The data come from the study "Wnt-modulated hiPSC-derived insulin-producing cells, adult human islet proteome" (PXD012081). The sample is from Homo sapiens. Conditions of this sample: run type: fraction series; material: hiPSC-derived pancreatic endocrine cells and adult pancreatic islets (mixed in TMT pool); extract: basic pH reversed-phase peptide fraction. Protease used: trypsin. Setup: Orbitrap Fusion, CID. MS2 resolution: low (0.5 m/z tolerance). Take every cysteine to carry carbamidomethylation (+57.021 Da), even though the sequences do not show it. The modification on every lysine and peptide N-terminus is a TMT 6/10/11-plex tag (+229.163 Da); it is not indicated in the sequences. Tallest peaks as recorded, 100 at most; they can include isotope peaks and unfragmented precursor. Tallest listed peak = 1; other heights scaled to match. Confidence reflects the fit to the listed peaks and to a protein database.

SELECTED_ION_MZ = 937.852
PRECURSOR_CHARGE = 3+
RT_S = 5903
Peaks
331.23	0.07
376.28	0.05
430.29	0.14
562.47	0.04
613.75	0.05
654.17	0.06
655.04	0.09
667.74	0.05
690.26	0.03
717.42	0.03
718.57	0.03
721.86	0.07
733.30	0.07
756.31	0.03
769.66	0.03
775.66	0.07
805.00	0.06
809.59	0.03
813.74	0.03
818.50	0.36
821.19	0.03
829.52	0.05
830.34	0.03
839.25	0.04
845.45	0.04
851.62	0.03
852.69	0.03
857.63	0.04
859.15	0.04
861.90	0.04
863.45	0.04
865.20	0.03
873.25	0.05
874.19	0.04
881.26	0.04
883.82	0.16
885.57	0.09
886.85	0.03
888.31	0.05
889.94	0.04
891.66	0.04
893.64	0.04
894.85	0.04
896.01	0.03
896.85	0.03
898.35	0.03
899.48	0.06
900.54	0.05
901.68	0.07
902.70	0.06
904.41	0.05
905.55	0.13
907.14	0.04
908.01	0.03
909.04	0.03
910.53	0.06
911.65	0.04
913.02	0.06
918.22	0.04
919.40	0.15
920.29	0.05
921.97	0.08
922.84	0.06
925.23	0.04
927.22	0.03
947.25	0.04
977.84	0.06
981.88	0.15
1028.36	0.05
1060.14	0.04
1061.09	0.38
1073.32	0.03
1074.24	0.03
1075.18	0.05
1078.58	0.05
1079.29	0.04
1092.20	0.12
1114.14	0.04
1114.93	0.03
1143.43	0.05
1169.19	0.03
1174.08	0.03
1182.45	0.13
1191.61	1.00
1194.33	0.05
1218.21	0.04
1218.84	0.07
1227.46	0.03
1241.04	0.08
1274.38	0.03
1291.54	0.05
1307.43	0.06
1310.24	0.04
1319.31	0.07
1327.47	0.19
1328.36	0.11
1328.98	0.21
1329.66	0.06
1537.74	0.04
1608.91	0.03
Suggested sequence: TVPGATTTSSAATETMENVKK
Reliability: 0.99
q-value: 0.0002 | Order taken from the database: P3-T6, T7-S9, S10-A11, T13-V19
Peaks accounted for: b1 331.23, y1 376.28, b2 430.29, y2 733.30, b6 756.31, y10^2 805.00, y12^2 883.82, b18-18^2 or b18-17^2 981.88, y19-18^2 1182.45, y19^2 1191.61, y20^2 1241.04, y9 1537.74, y10 1608.91